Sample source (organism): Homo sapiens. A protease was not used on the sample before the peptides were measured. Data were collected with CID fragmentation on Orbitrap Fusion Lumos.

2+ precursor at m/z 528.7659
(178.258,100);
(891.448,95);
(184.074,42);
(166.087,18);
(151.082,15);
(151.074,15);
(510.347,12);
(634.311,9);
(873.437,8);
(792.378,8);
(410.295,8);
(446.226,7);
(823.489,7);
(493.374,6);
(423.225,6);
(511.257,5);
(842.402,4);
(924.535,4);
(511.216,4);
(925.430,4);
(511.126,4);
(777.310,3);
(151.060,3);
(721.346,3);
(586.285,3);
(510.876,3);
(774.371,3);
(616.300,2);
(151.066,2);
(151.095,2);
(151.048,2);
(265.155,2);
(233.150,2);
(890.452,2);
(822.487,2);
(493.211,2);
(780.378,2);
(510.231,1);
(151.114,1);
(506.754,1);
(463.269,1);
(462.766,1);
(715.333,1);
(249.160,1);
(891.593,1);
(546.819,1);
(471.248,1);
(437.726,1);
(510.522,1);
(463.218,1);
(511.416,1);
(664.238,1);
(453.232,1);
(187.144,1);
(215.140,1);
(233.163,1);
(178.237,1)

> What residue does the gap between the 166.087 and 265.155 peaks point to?
That is a gap of 99.068, so it matches valine (V) (residue mass 99.068).

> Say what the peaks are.
166.087: y1 +F
265.155: y2 +V
423.225: y4 +SA
586.285: y5 +Y
715.333: y6 +E
471.248: b4
634.311: b5 +Y
721.346: b6 +S
792.378: b7 +A
891.448: b8 +V
453.232: b4-H2O
616.300: b5-H2O
774.371: b7-H2O
873.437: b8-H2O

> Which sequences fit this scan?
EVIEYSAVF [99%]

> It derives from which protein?
SWI/SNF-related matrix-associated actin-dependent regulator of chromatin subfamily A member 5 (SMARCA5, O60264), residues 879 to 887.

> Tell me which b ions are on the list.
b4, b5, b6, b7 and b8.

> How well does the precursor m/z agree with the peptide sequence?
Using the theoretical m/z of 528.7660, one obtains an error of -0.3 ppm.

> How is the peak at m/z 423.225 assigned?
Ion y4 is the peak at m/z 423.225: the last 4 residues (SAVF), charge 1+.